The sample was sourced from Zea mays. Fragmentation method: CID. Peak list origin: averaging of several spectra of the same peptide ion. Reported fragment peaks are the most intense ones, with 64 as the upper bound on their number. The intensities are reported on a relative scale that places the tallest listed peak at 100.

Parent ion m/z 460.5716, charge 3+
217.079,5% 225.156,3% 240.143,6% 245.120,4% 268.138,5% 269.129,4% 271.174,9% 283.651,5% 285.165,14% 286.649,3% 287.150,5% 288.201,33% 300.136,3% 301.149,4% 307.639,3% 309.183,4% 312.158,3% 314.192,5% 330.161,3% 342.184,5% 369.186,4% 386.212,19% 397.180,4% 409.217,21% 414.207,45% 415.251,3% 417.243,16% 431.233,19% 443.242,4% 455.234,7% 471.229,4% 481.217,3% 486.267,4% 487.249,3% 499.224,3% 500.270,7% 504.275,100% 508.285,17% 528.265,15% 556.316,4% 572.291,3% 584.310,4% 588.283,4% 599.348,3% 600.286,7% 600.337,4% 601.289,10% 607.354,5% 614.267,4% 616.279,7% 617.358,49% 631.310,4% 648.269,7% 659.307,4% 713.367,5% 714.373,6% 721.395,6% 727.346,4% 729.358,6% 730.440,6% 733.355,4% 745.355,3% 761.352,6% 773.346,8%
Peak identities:
- y3, 409.217
- y4, 508.285
- b5, 528.265
- b7, 773.346
- a5, 500.270
- y6, 721.395
- a4, 314.192
- b4, 342.184
- y5, 607.354
- a6, 631.310
- b6, 659.307
- y2-NH3, 245.120
- a7, 745.355
Assignment: RGGAWMNVVFSR
Probability: 99%
Could also be: none
Modifications: none | Backbone bonds with an ion: 6 of 11